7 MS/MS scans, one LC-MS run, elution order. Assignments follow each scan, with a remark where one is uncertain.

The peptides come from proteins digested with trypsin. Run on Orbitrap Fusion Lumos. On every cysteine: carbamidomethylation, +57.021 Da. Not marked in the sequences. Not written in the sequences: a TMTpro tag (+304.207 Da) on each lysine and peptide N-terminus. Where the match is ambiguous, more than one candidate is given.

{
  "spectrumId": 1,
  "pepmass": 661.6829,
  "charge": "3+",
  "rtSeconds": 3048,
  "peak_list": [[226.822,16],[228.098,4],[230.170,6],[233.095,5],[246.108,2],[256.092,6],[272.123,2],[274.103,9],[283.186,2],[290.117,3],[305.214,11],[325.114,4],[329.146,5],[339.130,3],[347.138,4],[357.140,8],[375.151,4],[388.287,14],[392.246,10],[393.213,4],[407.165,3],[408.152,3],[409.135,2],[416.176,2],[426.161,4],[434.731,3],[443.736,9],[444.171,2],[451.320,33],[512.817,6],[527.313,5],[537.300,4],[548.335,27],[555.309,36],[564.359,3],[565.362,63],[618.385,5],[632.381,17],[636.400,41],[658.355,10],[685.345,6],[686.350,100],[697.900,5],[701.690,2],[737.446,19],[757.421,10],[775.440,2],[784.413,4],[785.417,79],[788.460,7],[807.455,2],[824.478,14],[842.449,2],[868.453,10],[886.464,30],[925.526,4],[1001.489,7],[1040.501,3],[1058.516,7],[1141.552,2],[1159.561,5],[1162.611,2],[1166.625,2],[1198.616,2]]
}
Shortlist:
1. SYMVTN(deam)GTSTANK 99%
Formula: C72[13C]14H141N17[15N]4O29S
Explained intensity: 78%
Bond coverage: 12 of 12
Ions assigned: 451.320 = y(1), 565.362 = y(2), 283.186 = y(2)^2, 636.400 = y(3), 737.446 = y(4), 824.478 = y(5), 925.526 = y(6), 1198.616 = y(9), 392.246 = b(1), 555.309 = b(2), 686.350 = b(3), 785.417 = b(4), 886.464 = b(5), 1001.489 = b(6), 1058.516 = b(7), 1159.561 = b(8), 548.335 = y(2)-NH3, 618.385 = y(3)-H2O, 807.455 = y(5)-NH3, 537.300 = b(2)-H2O, 868.453 = b(5)-H2O, 1040.501 = b(7)-H2O, 1141.552 = b(8)-H2O, 527.313 = a(2), 658.355 = a(3), 757.421 = a(4), 228.098 = internal GTS-H2O, 246.108 = internal GTS, 256.092 = internal TN(deam)G-H2O, 274.103 = internal TN(deam)G, 375.151 = internal TN(deam)GT, 305.214 = tag ion

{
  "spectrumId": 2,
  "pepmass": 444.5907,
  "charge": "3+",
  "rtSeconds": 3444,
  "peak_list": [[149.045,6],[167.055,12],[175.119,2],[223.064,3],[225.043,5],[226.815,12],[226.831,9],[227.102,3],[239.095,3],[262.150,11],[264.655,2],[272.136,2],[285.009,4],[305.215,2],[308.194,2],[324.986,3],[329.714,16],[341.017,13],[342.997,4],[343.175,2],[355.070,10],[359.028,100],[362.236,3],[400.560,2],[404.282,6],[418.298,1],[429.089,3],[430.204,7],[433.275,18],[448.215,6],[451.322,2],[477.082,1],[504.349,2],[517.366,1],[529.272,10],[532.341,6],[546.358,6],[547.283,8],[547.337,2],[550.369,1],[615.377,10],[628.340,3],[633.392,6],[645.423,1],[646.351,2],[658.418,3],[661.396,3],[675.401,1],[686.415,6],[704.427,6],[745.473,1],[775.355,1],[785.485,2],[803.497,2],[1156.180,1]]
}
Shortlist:
1. GALSAVVAD(-h2o)SR 60%
2. GALS(-h2o)AVVADSR 15%
The peaks do not settle the modification site.
Ions assigned for the leading candidate: 175.119 = y(1), 262.150 = y(2), 430.204 = y(4), 529.272 = y(5), 628.340 = y(6), 362.236 = b(1), 433.275 = b(2), 546.358 = b(3), 633.392 = b(4), 704.427 = b(5), 803.497 = b(6), 615.377 = b(4)-H2O, 686.415 = b(5)-H2O, 785.485 = b(6)-H2O, 305.215 = tag ion

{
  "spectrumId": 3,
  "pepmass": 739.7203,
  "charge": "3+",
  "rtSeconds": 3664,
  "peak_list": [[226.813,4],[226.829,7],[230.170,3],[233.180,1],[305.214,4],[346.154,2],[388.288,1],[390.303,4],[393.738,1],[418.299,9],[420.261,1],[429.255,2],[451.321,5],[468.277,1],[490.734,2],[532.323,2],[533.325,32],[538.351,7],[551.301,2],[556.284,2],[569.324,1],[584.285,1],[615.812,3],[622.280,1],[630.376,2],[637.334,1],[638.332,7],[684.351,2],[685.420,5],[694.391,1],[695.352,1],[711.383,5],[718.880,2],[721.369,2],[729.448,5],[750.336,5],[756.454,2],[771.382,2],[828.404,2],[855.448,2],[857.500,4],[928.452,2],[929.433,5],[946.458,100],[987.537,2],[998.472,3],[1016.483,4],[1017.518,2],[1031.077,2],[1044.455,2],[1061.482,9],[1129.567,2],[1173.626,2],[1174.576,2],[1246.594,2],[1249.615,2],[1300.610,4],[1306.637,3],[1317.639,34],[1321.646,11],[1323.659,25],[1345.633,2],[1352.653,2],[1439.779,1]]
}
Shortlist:
1. YTN(deam)SGTSITGSSAFSK 90%
Formula: C84[13C]14H155N19[15N]4O34
Explained intensity: 12%
Bond coverage: 12 of 15
Protein: Peptidase S1 domain-containing protein (Bd0072, Q6MRK6)
Ions assigned: 451.321 = y(1), 538.351 = y(2), 685.420 = y(3), 756.454 = y(4), 987.537 = y(7), 468.277 = b(1), 569.324 = b(2), 684.351 = b(3), 771.382 = b(4), 828.404 = b(5), 1016.483 = b(7), 1129.567 = b(8), 998.472 = b(7)-H2O, 305.214 = tag ion

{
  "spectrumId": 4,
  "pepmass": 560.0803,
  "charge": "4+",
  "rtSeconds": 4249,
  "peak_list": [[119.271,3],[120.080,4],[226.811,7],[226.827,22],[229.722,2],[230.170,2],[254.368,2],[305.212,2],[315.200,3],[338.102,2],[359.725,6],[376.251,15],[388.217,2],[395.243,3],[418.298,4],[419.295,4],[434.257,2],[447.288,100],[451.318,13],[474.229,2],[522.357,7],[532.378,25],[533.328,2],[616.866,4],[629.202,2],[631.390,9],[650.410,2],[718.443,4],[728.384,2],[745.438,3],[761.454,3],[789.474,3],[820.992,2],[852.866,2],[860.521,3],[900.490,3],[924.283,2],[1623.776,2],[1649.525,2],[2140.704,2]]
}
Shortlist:
1. ITQAAAIDN(deam)GTLIQAK 90%
Formula: C86[13C]14H171N21[15N]4O31
Explained intensity: 13%
Bond coverage: 7 of 15
Protein: phosphatidylserine decarboxylase (psd, Q6MLZ2)
Ions assigned: 451.318 = y(1), 522.357 = y(2), 650.410 = y(3), 418.298 = b(1), 718.443 = b(4), 789.474 = b(5), 860.521 = b(6), 305.212 = tag ion

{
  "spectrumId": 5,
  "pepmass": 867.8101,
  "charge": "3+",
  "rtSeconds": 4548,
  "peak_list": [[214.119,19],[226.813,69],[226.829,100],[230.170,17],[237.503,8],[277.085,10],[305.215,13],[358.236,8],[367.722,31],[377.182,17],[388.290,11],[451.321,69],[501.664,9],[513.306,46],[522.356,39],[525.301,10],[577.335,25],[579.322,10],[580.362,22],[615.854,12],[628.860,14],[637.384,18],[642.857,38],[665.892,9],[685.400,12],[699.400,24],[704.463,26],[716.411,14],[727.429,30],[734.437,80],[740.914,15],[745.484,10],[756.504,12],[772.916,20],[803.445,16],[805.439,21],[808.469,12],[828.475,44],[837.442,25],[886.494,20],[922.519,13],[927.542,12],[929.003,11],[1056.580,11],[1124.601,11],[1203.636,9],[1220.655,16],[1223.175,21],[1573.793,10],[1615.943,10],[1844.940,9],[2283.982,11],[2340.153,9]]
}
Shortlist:
1. RPVVPGDQMIM(ox)EVTFEK at M+1 99%
Formula: C103[13C]14H192N24[15N]4O33S2
Explained intensity: 35%
Bond coverage: 11 of 16
Ions assigned: 451.321 = y(1), 580.362 = y(2), 727.429 = y(3), 828.475 = y(4), 927.542 = y(5), 1056.580 = y(6), 1203.636 = y(7), 756.504 = b(4), 513.306 = b(7)^2, 577.335 = b(8)^2, 642.857 = b(9)^2, 699.400 = b(10)^2, 772.916 = b(11)^2, 837.442 = b(12)^2, 305.215 = tag ion

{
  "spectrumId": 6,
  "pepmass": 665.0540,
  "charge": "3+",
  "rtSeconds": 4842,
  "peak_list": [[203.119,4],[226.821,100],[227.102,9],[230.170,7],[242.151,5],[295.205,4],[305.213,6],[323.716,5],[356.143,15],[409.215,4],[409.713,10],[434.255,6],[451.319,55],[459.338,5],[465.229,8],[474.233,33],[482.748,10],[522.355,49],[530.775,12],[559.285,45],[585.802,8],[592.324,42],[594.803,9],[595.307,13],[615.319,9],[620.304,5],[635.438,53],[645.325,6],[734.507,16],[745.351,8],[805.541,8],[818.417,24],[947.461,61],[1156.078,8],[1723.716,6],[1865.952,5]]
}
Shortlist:
1. T(fo)ASPEEIGAAVLAK 80%
2. TAS(fo)PEEIGAAVLAK 10%
The peaks do not settle the modification site.
Protein: Chaperone protein DnaK (dnaK, Q6MNF8)
Ions assigned for the leading candidate: 451.319 = y(1), 522.355 = y(2), 635.438 = y(3), 734.507 = y(4), 805.541 = y(5), 434.255 = b(1), 592.324 = b(3), 818.417 = b(5), 947.461 = b(6), 227.102 = internal PE, 242.151 = internal IGA, 356.143 = internal PEE, 305.213 = tag ion

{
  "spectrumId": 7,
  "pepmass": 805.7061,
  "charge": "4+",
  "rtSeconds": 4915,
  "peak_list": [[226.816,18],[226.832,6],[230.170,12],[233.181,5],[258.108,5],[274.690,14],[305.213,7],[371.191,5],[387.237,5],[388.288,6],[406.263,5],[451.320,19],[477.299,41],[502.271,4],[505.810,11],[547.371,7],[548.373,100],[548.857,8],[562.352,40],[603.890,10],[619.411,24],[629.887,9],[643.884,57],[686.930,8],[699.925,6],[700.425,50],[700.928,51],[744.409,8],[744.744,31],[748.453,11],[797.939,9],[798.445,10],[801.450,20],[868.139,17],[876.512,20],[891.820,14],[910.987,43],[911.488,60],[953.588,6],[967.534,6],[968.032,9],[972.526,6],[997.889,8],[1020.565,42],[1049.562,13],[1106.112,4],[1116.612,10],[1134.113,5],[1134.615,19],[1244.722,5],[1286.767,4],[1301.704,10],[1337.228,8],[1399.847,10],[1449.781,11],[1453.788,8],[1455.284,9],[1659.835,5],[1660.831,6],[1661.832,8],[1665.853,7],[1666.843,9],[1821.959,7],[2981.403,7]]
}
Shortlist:
1. TKDGIYLPEGGVIQEIGAEAPK with a sodium ion in place of a proton (+21.982 Da) (unlocalised) 90%
Protein: Copper-containing nitrite reductase (Bd2608, Q6MK08)
Ions assigned: 451.320 = y(1), 548.373 = y(2), 274.690 = y(2)^2, 619.411 = y(3), 748.453 = y(4), 876.512 = y(6), 797.939 = y(13)^2, 910.987 = y(15)^2, 967.534 = y(16)^2, 1134.113 = y(19)^2, 406.263 = b(1), 953.588 = b(3), 477.299 = b(3)^2, 505.810 = b(4)^2, 562.352 = b(5)^2, 1286.767 = b(6), 643.884 = b(6)^2, 1399.847 = b(7), 700.425 = b(7)^2, 801.450 = p-NH3^4, 258.108 = internal GAE, 371.191 = internal IGAE, 305.213 = tag ion, 700.928 = b(7)^2 M+1, 798.445 = y(13)^2 M+1, 911.488 = y(15)^2 M+1, 968.032 = y(16)^2 M+1